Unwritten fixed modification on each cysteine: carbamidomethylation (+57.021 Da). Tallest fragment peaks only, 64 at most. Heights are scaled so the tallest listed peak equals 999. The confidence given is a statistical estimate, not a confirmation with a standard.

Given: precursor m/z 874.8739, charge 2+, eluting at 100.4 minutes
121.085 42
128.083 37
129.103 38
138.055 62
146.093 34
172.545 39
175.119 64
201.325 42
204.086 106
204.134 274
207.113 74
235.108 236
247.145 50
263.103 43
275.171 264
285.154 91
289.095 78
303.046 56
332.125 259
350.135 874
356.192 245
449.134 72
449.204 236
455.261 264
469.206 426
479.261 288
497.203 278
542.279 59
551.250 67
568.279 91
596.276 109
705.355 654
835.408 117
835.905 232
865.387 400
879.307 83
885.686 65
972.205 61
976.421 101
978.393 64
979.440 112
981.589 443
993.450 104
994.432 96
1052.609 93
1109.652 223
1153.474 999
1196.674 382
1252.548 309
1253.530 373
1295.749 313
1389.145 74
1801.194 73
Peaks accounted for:
ion	m/z
y_2+	204.134
y_3+	275.171
y_5+	479.261
y_7+	705.355
y_8+	865.387
y_9+	993.450
y_10+	1153.474
y_11+	1252.548
b_2+	235.108
b_3+	350.135
b_4+	497.203
b_5+	596.276
y_1-H2O+	129.103
y_9-NH3+	976.421
b_3-H2O+	332.125
a_2+	207.113
a_4+	469.206
a_5+	568.279
int(FV)	247.145
int(DF)	263.103
int(CQ)	289.095
int(SDFV)	449.204
Match: FSDFVCQCPEGFAGK - 0.99
Intensity explained: 60% | Backbone bonds with an ion: 10 of 14 | Taxon: Homo sapiens | Precursor neutral mass: 1747.733 Da | Residues the ladder does not order: F1-S2, P9-E10, G11-F12, G14-K15

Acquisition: The sample was obtained from Homo sapiens. MS/MS fragmentation: HCD.